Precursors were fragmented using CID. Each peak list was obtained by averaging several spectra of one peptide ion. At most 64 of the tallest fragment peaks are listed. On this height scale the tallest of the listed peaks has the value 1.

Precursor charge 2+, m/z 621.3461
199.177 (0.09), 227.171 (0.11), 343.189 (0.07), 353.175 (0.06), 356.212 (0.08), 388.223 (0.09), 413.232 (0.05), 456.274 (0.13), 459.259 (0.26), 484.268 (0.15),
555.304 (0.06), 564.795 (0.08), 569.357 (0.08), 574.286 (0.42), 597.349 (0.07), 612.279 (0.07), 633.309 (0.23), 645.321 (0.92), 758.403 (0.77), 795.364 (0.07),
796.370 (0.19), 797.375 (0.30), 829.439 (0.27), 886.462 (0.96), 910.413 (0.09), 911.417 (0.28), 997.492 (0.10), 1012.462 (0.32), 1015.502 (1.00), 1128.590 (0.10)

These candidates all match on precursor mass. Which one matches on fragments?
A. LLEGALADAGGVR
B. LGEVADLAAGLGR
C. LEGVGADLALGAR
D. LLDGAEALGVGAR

A (LLEGALADAGGVR).

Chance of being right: 99%
Annotated peaks: 199.177 a2 | 227.171 b2 | 356.212 b3 | 388.223 y4 | 413.232 b4 | 456.274 a5 | 459.259 y5 | 484.268 b5 | 564.795 y12++ | 569.357 a6 | 574.286 y6 | 597.349 b6 | 645.321 y7 | 758.403 y8 | 829.439 y9 | 886.462 y10 | 997.492 y11-H2O | 1015.502 y11 | 1128.590 y12